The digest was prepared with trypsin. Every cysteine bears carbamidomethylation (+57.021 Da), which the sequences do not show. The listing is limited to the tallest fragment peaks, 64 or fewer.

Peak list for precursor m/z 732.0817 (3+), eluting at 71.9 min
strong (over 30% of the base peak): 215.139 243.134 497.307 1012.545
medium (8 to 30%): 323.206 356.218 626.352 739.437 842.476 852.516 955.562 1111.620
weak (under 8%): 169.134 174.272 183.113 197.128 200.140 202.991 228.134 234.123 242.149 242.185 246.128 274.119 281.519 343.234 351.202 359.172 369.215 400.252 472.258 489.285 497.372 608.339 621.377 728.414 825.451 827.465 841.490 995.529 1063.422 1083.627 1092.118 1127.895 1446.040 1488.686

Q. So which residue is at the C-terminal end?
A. Residue: lysine (K).

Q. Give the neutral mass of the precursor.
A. The value is 2193.223 Da, the product of (m/z − 1.00728) and 3.

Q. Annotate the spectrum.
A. 169.13 int(PV-CO), 197.13 int(PV), 200.14 int(NI-CO), 215.14 a2, 228.13 int(NI), 242.15 int(IQ), 242.19 int(LK), 243.13 b2, 246.13 int(CL-CO), 274.12 int(CL), 343.23 y3, 351.20 int(PGPV), 356.22 b3, 359.17 int(PFN), 400.25 y4, 472.26 int(PFNI), 497.31 y5, 608.34 y6-H2O, 626.35 y6, 739.44 y7, 825.45 b7-NH3, 842.48 b7, 852.52 y8, 955.56 b8, 995.53 y9-NH3, 1012.55 y9, 1083.63 b9, 1111.62 y10

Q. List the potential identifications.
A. LELKPFNIQVCLIEPGPVK, 0.99

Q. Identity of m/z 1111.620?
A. Identity of m/z 1111.620: y10 - the last 10 residues (VCLIEPGPVK), charge 1+.

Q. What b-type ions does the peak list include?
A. b2, b3, b7, b8 and b9.

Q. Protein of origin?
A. SDR family oxidoreductase (EGW01_06130, A0A3N5CES7, Helicobacter pylori), residues 172 to 190; number of other genes with the same peptide: 9.